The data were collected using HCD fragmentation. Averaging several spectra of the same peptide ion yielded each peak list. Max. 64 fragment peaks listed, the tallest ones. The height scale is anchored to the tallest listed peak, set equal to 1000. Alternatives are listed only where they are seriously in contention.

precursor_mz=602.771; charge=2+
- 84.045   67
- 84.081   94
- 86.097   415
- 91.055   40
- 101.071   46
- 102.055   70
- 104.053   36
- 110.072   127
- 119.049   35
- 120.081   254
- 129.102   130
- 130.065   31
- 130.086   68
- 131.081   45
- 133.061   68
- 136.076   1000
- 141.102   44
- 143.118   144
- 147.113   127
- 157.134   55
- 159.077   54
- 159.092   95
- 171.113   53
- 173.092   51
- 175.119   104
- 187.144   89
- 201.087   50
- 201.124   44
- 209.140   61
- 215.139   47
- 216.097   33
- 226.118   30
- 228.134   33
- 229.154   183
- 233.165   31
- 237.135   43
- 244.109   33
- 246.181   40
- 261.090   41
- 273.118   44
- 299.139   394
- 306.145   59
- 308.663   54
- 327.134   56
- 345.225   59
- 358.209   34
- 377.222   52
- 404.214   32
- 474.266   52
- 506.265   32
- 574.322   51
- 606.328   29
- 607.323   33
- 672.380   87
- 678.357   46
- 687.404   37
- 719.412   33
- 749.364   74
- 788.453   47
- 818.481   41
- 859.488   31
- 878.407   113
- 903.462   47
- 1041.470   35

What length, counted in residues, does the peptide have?
A total of 9 residues.

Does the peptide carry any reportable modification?
No modifications to list.

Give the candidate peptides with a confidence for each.
YYEGWEMVK
Conf.: 99%

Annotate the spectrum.
y1 at 147.113 | y2 at 246.181 | y3 at 377.222 | y4 at 506.265 | y6 at 749.364 | y7 at 878.407 | y8 at 1041.470 | b2 at 327.134 | y1-H2O at 129.102 | y1-NH3 at 130.086 | y2-NH3 at 229.154 | a2 at 299.139 | internal GW at 244.109 | internal EM at 261.090 | imm(E-H2O) at 84.045 | imm(K-NH3) at 84.081 | imm(E) at 102.055 | imm(M) at 104.053 | imm(Y) at 136.076 | imm(W) at 159.092

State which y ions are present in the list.
y1, y2, y3, y4, y6, y7 and y8.

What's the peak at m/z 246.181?
The peak at m/z 246.181 belongs to y2, i.e. the last 2 residues (VK), charge 1+.